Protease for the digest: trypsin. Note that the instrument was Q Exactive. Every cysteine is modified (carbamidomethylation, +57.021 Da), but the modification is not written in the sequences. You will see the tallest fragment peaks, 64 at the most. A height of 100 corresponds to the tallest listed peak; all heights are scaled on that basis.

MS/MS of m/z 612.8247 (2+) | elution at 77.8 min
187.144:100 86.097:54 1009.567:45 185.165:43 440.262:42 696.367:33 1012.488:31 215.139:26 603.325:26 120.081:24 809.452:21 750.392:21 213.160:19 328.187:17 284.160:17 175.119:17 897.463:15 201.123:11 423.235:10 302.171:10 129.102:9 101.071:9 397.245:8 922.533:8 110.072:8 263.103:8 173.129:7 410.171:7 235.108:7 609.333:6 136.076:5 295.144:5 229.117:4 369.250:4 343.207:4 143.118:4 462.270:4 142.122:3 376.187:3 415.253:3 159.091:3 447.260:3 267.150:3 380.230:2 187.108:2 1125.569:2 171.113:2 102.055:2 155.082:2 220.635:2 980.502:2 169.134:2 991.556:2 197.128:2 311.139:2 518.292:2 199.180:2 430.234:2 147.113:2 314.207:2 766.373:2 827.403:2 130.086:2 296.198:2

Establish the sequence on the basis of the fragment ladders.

For the precursor at m/z 612.8247 in charge state 2+, the neutral mass is 1223.635 Da.

y series read C-terminus first; origin at water plus a proton (19.018):
y1 175.119: +156.101 = R
y3 343.207: +168.088 = possibly A + P (order not shown)
y4 440.262: +97.055 = P
y5 603.325: +163.063 = Y
y6 750.392: +147.067 = F
y7 897.463: +147.071 = F
y8 1012.488: +115.025 = D
y9 1125.569: +113.081 = L/I
Between the last y ion and the whole peptide (MH+): 99.07 = V

With a proton (1.007) as the starting point, the b ladder from the N-terminus reads:
b2 213.160: +212.153 = possibly L/I + V (order not shown)
b3 328.187: +115.027 = D

Reading, N- to C-terminus: VLDFFYP[168.088]R (unresolved stretches are given as masses). Read L as L or I.

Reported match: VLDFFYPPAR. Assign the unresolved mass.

PA weighs 168.090, for the gap of 168.088.
Calculated mass 1223.634 Da; observed 1223.635 Da.

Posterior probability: 0.99
Assignments:
86.097  imm(L/I)
120.081  imm(F)
136.076  imm(Y)
175.119  y1
185.165  a2
201.123  LD-CO internal
213.160  b2
229.117  LD internal
235.108  DF-CO internal
263.103  DF internal
267.150  FF-CO internal
295.144  FF internal
311.139  FY internal
328.187  b3
343.207  y3
376.187  LDF internal
410.171  DFF internal
423.235  y4-NH3
440.262  y4
603.325  y5
750.392  y6
897.463  y7
1012.488  y8
1125.569  y9
Likely interfering peptide: TISLISFSTVR [z=2] - b2 215.139, b3 302.171, b4 415.253, y4 462.270, y5 609.333, y6 696.367, y7 809.452, y8 922.533, y9 1009.567